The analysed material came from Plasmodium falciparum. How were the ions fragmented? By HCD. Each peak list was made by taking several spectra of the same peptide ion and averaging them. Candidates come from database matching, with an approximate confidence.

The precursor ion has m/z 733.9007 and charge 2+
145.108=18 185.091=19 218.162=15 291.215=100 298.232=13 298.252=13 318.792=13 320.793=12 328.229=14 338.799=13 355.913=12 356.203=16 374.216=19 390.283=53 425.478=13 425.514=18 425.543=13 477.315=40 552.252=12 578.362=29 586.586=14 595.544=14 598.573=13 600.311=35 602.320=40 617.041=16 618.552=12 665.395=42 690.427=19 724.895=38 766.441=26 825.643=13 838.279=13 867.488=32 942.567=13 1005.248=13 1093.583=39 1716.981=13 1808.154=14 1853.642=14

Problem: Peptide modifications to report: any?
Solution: Yes. Mods: an iTRAQ 4-plex tag on the N-terminus and an iTRAQ 4-plex tag on K11.

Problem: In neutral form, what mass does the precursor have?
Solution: That works out to 1465.787 Da: (m/z − 1.00728) × 2.

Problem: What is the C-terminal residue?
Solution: Lysine, written K.

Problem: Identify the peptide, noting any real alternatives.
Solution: [+144.1021]-TQPETTSTSVK[+144.1021]
ID confidence: confident, 99%
Other candidates: -

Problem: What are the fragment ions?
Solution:
y_1 291.215
y_2 390.283
y_5 665.395
y_3 477.315
y_10-H2O^2+ 602.320
y_9 1093.583
prec-H2O^2+ 724.895
b_4 600.311
y_7 867.488
y_4 578.362
y_6 766.441
b_2 374.216
tag ion 145.108
b_2-H2O 356.203
a_1 218.162

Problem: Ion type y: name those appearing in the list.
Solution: y1, y2, y3, y4, y5, y6, y7 and y9.

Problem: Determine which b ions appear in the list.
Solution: b2 and b4.